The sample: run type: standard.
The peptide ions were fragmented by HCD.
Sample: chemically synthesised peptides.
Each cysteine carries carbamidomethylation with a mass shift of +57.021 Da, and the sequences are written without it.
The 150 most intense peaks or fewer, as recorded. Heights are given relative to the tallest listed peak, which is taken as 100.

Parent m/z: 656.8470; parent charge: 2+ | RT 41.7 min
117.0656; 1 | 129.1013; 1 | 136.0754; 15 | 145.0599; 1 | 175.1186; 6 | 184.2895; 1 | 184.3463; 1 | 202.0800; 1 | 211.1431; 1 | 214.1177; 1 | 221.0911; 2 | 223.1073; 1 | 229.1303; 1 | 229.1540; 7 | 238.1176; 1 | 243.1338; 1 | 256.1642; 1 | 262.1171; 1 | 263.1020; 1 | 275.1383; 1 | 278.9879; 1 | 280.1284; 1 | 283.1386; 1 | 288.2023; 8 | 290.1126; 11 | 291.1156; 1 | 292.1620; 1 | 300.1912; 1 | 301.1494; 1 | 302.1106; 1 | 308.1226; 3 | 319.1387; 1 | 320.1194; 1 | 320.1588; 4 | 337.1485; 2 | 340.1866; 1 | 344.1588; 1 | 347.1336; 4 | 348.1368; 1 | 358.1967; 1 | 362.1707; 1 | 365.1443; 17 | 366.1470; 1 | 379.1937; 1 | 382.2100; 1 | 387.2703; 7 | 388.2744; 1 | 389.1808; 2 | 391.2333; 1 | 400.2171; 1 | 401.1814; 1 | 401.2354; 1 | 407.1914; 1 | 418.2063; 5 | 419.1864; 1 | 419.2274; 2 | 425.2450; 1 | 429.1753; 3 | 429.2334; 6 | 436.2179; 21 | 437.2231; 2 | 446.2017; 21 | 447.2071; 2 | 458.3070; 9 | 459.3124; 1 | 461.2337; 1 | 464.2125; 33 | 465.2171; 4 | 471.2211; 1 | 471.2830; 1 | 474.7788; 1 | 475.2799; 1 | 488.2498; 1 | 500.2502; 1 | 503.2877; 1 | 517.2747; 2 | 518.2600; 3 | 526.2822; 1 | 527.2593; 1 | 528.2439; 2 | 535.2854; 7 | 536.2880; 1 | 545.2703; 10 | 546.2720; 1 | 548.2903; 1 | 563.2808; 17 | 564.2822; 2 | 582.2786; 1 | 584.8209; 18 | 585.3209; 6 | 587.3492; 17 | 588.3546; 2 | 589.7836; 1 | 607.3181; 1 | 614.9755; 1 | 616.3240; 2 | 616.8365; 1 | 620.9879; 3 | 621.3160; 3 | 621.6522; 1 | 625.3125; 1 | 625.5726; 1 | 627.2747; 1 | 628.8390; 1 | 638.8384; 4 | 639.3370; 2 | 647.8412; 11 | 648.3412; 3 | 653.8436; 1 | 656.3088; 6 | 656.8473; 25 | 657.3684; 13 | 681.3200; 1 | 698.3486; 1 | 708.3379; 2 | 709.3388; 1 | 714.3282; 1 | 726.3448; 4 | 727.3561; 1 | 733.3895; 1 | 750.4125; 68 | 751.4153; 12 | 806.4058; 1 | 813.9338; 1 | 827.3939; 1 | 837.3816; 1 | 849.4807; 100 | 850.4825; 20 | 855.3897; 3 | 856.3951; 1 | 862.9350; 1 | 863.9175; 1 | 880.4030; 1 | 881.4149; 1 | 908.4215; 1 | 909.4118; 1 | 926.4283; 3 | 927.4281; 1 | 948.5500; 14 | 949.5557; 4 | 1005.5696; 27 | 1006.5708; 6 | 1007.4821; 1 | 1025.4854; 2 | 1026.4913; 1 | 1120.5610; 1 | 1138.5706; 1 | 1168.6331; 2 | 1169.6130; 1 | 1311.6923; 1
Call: GSYGVVYEAVIR - 99%
Modifications: none
Formula: C60H93N15O18
Monoisotopic mass: 1311.6823 Da
Precursor mass error: -2.2 ppm
Matched intensity: 85%
Cleavages seen: 10 of 11
Observed mass: 1311.679 Da
Interpreted peaks: a2 (117.0656), immonium Y (136.0754), b2 (145.0599), y1 (175.1186), YG internal (221.0911), GVV internal (256.1642), a3 (280.1284), y2 (288.2023), b3-H2O (290.1126), b3-H2O iso1 (291.1156), b3 (308.1226), YGV internal (320.1588), a4 (337.1485), b4-H2O (347.1336), b4-H2O iso1 (348.1368), b4 (365.1443), b4 iso1 (366.1470), y3 (387.2703), y3 iso1 (388.2744), SYGV internal (407.1914), YGVV internal (419.2274), y7²⁺ (425.2450), a5 (436.2179), a5 iso1 (437.2231), b5-H2O (446.2017), b5-H2O iso1 (447.2071), y4 (458.3070), y4 iso1 (459.3124), b5 (464.2125), b5 iso1 (465.2171), y8²⁺ (474.7788), y8²⁺ iso1 (475.2799), y9²⁺ (503.2877), a6 (535.2854), a6 iso1 (536.2880), b6-H2O (545.2703), b6-H2O iso1 (546.2720), b6 (563.2808), b6 iso1 (564.2822), y10²⁺ (584.8209), y10²⁺ iso1 (585.3209), y5 (587.3492), y5 iso1 (588.3546), precursor-H2O²⁺ (647.8412), precursor-H2O²⁺ iso1 (648.3412), precursor²⁺ (656.8473), a7 (698.3486), b7-H2O (708.3379), b7-H2O iso1 (709.3388), b7 (726.3448), y6-NH3 (733.3895), y6 (750.4125), y6 iso1 (751.4153), a8 (827.3939), b8-H2O (837.3816), y7 (849.4807), y7 iso1 (850.4825), b8 (855.3897), b8 iso1 (856.3951), b9 (926.4283), b9 iso1 (927.4281), y8 (948.5500), y8 iso1 (949.5557), y9 (1005.5696), y9 iso1 (1006.5708), b10-H2O (1007.4821), b10 (1025.4854), b10 iso1 (1026.4913), b11-H2O (1120.5610), b11 (1138.5706), y10 (1168.6331)